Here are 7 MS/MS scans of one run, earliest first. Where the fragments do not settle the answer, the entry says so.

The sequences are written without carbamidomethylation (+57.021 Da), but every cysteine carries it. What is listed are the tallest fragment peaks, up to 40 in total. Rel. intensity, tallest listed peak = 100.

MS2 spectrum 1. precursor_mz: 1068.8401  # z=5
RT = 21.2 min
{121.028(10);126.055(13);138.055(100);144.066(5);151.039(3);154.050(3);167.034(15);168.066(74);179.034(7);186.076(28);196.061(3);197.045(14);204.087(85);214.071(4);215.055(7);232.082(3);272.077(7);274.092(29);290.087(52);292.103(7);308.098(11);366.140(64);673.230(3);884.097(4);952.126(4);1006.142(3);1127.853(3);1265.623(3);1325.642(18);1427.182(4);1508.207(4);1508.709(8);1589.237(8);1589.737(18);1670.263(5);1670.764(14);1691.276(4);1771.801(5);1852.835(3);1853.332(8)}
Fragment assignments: no assignments
Match: not identified

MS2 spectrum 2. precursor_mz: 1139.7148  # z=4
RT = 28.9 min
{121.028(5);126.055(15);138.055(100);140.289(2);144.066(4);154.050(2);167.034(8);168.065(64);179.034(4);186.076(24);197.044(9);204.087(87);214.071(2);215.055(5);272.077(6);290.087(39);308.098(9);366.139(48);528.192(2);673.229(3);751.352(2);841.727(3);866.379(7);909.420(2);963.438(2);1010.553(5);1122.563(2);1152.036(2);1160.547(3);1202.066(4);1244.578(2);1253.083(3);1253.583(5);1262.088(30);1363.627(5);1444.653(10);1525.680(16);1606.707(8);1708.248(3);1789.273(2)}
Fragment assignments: no assignments
Match: no peptide assigned

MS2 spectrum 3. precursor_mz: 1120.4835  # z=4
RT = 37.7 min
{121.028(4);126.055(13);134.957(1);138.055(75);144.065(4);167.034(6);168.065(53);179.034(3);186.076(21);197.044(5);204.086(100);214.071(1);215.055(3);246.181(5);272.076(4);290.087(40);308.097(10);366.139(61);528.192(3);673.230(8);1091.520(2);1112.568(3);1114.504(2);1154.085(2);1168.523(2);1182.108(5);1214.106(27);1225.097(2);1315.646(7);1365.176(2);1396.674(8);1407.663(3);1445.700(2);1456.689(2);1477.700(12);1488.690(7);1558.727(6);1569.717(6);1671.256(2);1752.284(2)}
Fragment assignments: no assignments
Match: not identified

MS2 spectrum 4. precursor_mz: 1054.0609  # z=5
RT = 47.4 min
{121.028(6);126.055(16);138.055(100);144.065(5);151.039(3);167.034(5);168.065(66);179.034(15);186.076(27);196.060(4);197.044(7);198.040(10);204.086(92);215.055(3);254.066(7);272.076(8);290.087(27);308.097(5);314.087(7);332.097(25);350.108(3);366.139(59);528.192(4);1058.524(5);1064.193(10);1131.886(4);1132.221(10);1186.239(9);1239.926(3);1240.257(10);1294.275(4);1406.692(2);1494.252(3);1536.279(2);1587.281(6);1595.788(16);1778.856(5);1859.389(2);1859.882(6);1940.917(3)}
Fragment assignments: no assignments
Match: unassigned

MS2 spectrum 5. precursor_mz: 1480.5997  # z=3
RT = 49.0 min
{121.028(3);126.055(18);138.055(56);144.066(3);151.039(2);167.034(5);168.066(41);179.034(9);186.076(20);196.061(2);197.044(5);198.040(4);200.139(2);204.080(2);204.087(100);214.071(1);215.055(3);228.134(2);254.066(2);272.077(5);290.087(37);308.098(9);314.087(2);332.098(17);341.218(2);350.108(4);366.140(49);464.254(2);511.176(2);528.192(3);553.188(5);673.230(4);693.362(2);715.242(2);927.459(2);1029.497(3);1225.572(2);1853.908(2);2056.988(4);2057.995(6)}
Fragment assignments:
  464.254 y4
  693.362 y6
  228.134 b2
  341.218 b3
  200.139 a2
  138.055 HexNAc fragment
  144.066 HexNAc fragment
  168.066 HexNAc-2H2O
  186.076 HexNAc-H2O
  204.087 HexNAc
  290.087 NeuGc-H2O
  308.098 NeuGc
  366.140 HexHexNAc
  528.192 Hex2HexNAc
  927.459 Y0++
  1853.908 Y0
  2056.988 Y1
  2057.995 Y1 isotope
Match: NLINDYVSNQTQGM[+15.9949]IK, glycosylated (about 2586 Da of glycan, composition uncertain)
Confidence: very likely, 90%

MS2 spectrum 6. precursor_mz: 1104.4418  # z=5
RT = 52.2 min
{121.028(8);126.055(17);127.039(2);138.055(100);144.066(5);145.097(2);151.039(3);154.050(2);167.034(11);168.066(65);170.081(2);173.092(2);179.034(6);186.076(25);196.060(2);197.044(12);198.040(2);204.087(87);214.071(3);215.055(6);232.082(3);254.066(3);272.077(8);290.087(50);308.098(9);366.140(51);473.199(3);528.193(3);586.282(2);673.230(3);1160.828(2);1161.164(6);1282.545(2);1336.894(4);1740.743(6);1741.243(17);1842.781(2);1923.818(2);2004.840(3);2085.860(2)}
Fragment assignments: no assignments
Match: no confident match

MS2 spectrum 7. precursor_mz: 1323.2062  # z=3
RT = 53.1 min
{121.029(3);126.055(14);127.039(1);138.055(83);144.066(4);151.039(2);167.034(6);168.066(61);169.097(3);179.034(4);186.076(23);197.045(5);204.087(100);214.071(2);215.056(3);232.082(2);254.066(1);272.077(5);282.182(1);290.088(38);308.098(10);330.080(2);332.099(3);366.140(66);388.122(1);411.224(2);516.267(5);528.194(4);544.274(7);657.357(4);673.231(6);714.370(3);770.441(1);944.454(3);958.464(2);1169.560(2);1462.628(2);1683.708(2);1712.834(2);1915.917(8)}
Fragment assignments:
  544.274 y5
  657.357 y6
  770.441 y7
  1169.560 b11
  516.267 y9-NH3++
  138.055 HexNAc fragment
  144.066 HexNAc fragment
  168.066 HexNAc-2H2O
  186.076 HexNAc-H2O
  204.087 HexNAc
  290.088 NeuGc-H2O
  308.098 NeuGc
  366.140 HexHexNAc
  528.194 Hex2HexNAc
  958.464 Y1++
  1712.834 Y0
  1915.917 Y1
Match: YTGN[+2253.7776]ASAMFILPDQGK isolated at M+1
Confidence: very likely, 90%
Monoisotopic mass: 3965.6015 Da | Bond coverage: 3 of 15

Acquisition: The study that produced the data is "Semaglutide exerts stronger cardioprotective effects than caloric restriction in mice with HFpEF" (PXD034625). The material is from Mus musculus. Proteins from plasma digested with trypsin, peptides fractionated offline (Dionex Ultimate 3000), separated by Easy-nLC 1200 and measured on Orbitrap Exploris 480 or Q Exactive HF; DDA library runs, DIA for samples. Recorded for this sample: material: blood plasma. Enzyme used for proteolysis: trypsin. The peptide ions were fragmented by HCD.